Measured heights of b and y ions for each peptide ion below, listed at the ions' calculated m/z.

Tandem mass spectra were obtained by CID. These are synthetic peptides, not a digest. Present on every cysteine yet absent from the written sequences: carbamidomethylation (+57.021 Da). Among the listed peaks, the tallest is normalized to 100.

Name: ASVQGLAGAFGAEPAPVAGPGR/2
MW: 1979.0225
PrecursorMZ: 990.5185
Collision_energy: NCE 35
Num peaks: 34
329.193 3 y3
386.203 8 b4
457.252 12 y5
511.275 1 y11²⁺
539.786 1 y12²⁺
556.309 3 b6
627.346 4 b7
653.373 29 y7
684.367 2 b8
724.410 2 y8
755.405 11 b9
769.410 1 y17²⁺
821.463 100 y9
861.950 9 y19²⁺
902.473 20 b10
911.484 3 y20²⁺
950.505 35 y10
955.000 3 y21²⁺
959.495 11 b11
1021.543 13 y11
1030.532 13 b12
1078.564 49 y12
1159.574 52 b13
1225.632 39 y13
1256.627 2 b14
1296.670 8 y14
1327.664 19 b15
1353.691 37 y15
1424.717 18 b16
1523.785 12 b17
1537.812 2 y17
1594.834 13 y18
1651.844 5 b19
1805.918 1 b21

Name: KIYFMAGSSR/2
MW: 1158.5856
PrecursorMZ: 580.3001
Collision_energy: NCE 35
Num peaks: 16
242.186 5 b2
349.183 2 y3
377.701 3 b6²⁺
405.250 5 b3
406.204 15 y4
477.242 20 y5
516.253 1 y9²⁺
552.318 5 b4
608.282 25 y6
683.359 7 b5
754.396 6 b6
755.350 39 y7
811.417 4 b7
918.414 100 y8
985.481 1 b9
1031.498 47 y9

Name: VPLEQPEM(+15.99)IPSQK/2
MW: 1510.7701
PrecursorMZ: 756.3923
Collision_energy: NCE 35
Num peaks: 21
310.213 4 b3
362.203 2 y3
439.255 11 b4
459.256 91 y4
567.314 35 b5
572.340 8 y5
601.790 1 y10²⁺
658.332 3 y11²⁺
706.858 52 y12²⁺
719.376 6 y6
793.409 4 b7
848.418 2 y7
940.444 5 b8
945.471 100 y8
1053.529 39 b9
1073.530 17 y9
1150.581 1 b10
1202.572 13 y10
1237.613 1 b11
1315.656 7 y11
1365.672 3 b12

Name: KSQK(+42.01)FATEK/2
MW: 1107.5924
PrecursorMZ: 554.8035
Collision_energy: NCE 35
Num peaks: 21
216.134 3 b2
276.155 6 y2
331.187 1 b5²⁺
344.193 1 b3
366.706 2 b6²⁺
377.203 14 y3
383.211 2 y6²⁺
417.229 3 b7²⁺
447.240 5 y7²⁺
448.240 10 y4
481.751 4 b8²⁺
490.756 10 y8²⁺
514.298 8 b4
595.309 17 y5
661.367 8 b5
732.404 12 b6
765.414 15 y6
833.452 14 b7
893.473 16 y7
962.494 39 b8
980.505 100 y8

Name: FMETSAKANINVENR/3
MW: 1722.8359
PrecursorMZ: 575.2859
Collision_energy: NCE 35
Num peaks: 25
279.116 9 b2
289.162 2 y2
316.162 1 y5²⁺
372.704 1 y6²⁺
408.159 4 b3
418.204 8 y3
429.725 2 y7²⁺
490.729 3 b9²⁺
509.206 3 b4
517.273 5 y4
529.291 3 y9²⁺
547.271 4 b10²⁺
564.810 12 y10²⁺
596.238 3 b5
604.292 3 b11²⁺
608.326 11 y11²⁺
631.316 9 y5
653.827 3 b12²⁺
658.849 21 y12²⁺
667.276 2 b6
723.371 100 y13²⁺
744.400 1 y6
788.891 9 y14²⁺
980.451 1 b9
1093.535 1 b10

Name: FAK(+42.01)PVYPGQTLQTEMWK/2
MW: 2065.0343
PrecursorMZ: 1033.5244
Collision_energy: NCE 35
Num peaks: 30
333.192 2 y2
389.218 31 b3
464.233 4 y3
585.340 9 b5
593.275 2 y4
611.300 1 y10²⁺
659.827 2 y11²⁺
694.323 3 y5
741.358 4 y12²⁺
748.403 38 b6
822.381 3 y6
839.419 35 y14²⁺
845.456 8 b7
902.477 5 b8
924.472 31 y15²⁺
935.466 3 y7
959.990 4 y16²⁺
960.472 3 b16²⁺
1164.572 3 y9
1221.593 3 y10
1244.667 2 b11
1318.646 100 y11
1372.726 3 b12
1473.774 1 b13
1481.709 25 y12
1580.778 2 y13
1602.816 4 b14
1677.830 71 y14
1733.857 2 b15
1919.936 2 b16

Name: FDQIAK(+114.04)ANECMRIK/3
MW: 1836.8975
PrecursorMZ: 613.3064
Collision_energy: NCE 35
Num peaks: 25
260.197 1 y2
263.103 12 b2
354.188 4 y5²⁺
391.161 18 b3
416.298 2 y3
418.710 2 y6²⁺
475.731 12 y7²⁺
501.754 4 b8²⁺
504.245 9 b4
511.250 12 y8²⁺
547.338 6 y4
575.282 26 b5
632.318 28 y9²⁺
646.290 2 b10²⁺
667.837 100 y10²⁺
707.369 5 y5
711.811 2 b11²⁺
724.379 65 y11²⁺
788.408 56 y12²⁺
817.420 4 b6
836.412 3 y6
845.922 28 y13²⁺
846.403 28 b13²⁺
950.455 2 y7
1021.492 1 y8

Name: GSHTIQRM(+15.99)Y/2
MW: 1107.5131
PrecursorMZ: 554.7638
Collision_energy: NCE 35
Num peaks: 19
182.081 11 y1
282.120 16 b3
312.659 2 b6²⁺
329.117 4 y2
383.167 23 b4
390.709 4 b7²⁺
414.208 5 y6²⁺
464.227 78 b8²⁺
482.737 100 y7²⁺
485.218 32 y3
496.251 26 b5
526.253 9 y8²⁺
613.276 64 y4
624.310 15 b6
726.360 42 y5
780.411 18 b7
827.408 56 y6
927.447 3 b8
964.467 1 y7

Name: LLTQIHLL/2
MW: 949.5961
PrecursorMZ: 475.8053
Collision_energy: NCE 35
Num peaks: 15
227.175 31 b2
245.186 3 y2
328.223 6 b3
353.716 14 b6²⁺
362.721 17 y6²⁺
382.245 9 y3
410.258 11 b7²⁺
419.263 6 y7²⁺
456.282 6 b4
495.329 11 y4
569.366 3 b5
623.388 9 y5
706.425 6 b6
724.435 100 y6
837.519 3 y7

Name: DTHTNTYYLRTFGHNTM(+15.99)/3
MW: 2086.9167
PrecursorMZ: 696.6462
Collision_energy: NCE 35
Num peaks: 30
267.101 10 y2
354.141 10 b3
381.144 8 y3
455.188 8 b4
490.224 4 y8²⁺
518.203 5 y4
546.766 4 y9²⁺
555.249 5 b9²⁺
569.231 11 b5
575.224 10 y5
628.298 7 y10²⁺
633.299 11 b10²⁺
670.279 42 b6
683.823 4 b11²⁺
709.830 5 y11²⁺
722.293 4 y6
757.357 5 b12²⁺
760.354 11 y12²⁺
785.868 15 b13²⁺
817.375 37 y13²⁺
823.340 7 y7
833.342 3 b7
854.397 36 b14²⁺
867.899 100 y14²⁺
911.419 33 b15²⁺
936.428 18 y15²⁺
961.943 18 b16²⁺
979.441 8 y8
996.406 3 b8
1092.526 3 y9

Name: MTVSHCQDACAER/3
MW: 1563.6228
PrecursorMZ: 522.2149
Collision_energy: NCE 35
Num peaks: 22
175.119 2 y1
233.095 11 b2
268.118 2 y4²⁺
303.637 1 y5²⁺
304.162 2 y2
375.199 9 y3
422.676 2 b7²⁺
480.189 11 b8²⁺
505.195 10 y8²⁺
535.229 20 y4
556.255 2 b5
573.724 9 y9²⁺
595.723 3 b10²⁺
606.266 11 y5
617.240 33 y10²⁺
631.242 1 b11²⁺
666.775 68 y11²⁺
695.763 1 b12²⁺
717.298 100 y12²⁺
721.293 6 y6
959.371 1 b8
1030.408 2 b9

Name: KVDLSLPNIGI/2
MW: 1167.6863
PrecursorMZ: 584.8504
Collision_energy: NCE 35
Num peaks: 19
189.123 9 y2
228.171 1 b2
302.207 4 y3
343.198 2 b3
416.250 1 y4
456.282 16 b4
490.792 30 b9²⁺
513.303 100 y5
519.303 29 b10²⁺
543.314 18 b5
626.387 20 y6
656.398 91 b6
713.419 13 y7
753.451 3 b7
826.503 3 y8
867.493 28 b8
941.530 2 y9
980.578 50 b9
1037.599 12 b10

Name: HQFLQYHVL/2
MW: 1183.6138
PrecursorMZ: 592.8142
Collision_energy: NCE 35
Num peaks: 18
231.170 2 y2
266.125 8 b2
368.229 5 y3
409.203 7 b6²⁺
413.193 3 b3
460.255 5 y7²⁺
477.733 100 b7²⁺
524.285 4 y8²⁺
526.277 6 b4
527.267 80 b8²⁺
531.293 8 y4
654.336 5 b5
659.351 4 y5
772.435 6 y6
817.399 15 b6
919.504 20 y7
954.458 5 b7
1047.562 4 y8